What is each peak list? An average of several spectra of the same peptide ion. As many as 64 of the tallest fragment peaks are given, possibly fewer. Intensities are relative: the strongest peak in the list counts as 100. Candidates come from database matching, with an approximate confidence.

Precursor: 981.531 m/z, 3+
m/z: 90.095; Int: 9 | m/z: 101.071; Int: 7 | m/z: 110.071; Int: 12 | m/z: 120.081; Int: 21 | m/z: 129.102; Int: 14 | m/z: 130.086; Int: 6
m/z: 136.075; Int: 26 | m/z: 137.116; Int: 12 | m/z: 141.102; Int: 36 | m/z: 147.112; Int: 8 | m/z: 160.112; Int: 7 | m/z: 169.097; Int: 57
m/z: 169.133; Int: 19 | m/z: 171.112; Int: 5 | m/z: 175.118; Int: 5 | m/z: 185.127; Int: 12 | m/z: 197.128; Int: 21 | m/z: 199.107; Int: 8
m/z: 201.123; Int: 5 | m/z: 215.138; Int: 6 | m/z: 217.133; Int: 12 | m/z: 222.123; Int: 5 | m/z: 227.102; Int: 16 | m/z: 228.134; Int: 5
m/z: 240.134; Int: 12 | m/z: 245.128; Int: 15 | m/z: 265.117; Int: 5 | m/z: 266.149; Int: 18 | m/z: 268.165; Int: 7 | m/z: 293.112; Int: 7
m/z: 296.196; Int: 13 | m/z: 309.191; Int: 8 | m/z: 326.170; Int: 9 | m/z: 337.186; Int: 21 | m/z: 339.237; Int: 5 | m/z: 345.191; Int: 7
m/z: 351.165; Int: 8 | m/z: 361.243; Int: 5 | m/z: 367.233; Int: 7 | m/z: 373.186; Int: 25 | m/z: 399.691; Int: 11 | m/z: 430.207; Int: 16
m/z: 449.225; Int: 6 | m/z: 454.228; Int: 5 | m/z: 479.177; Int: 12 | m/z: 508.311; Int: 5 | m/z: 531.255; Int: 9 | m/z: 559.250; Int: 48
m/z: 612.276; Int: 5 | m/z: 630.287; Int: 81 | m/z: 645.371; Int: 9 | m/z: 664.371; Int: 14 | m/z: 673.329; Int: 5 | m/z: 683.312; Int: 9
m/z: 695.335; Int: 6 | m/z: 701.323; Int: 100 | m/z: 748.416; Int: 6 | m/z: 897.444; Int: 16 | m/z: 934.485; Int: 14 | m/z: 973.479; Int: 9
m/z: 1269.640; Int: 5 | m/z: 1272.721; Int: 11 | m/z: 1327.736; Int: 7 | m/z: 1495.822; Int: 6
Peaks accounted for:
ion	m/z
y1+ +K	147.112
y3+ +TL	361.243
y4+ +F	508.311
y5+ +H	645.371
y11+	1327.736
y11++	664.371
y13+ +PA	1495.822
y13++	748.416
y1-H2O+	129.102
y1-NH3+	130.086
Imm-Q	101.071
Imm-H	110.071
Imm-F	120.081
Candidate: [Propionyl]-FGQGEVAPVVAPAPAPAPEVQTKHFTLK
Match probability: 60%

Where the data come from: The sample material stems from Escherichia coli. The fragmentation method was HCD.